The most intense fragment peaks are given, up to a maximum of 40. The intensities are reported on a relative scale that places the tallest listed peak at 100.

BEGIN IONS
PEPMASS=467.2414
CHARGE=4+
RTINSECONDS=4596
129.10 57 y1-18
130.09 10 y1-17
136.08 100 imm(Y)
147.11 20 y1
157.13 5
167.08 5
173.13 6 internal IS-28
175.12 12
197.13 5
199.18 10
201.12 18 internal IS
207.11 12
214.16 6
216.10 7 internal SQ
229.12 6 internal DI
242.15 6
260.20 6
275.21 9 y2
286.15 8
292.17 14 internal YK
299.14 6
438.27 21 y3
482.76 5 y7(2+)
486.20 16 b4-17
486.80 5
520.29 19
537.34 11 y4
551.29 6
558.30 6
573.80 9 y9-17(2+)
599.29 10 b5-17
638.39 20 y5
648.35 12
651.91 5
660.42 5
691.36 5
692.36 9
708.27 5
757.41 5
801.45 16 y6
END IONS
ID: QMKDISQAYYTVYKK
Estimated probability: 0.99
Theoretical neutral mass: 1864.9393 Da
Share of listed intensity explained: 68%
Cleavages seen: 7 of 14
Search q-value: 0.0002
Protein: Annexin A3 (ANXA3, P12429)
Position in protein: 124-138
Measured neutral mass: 1864.936 Da
Order taken from the database: Q1-A8

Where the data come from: The study covers Homo sapiens and Mus musculus. Enzymatic digestion was performed using trypsin. The measurements were made on Q Exactive.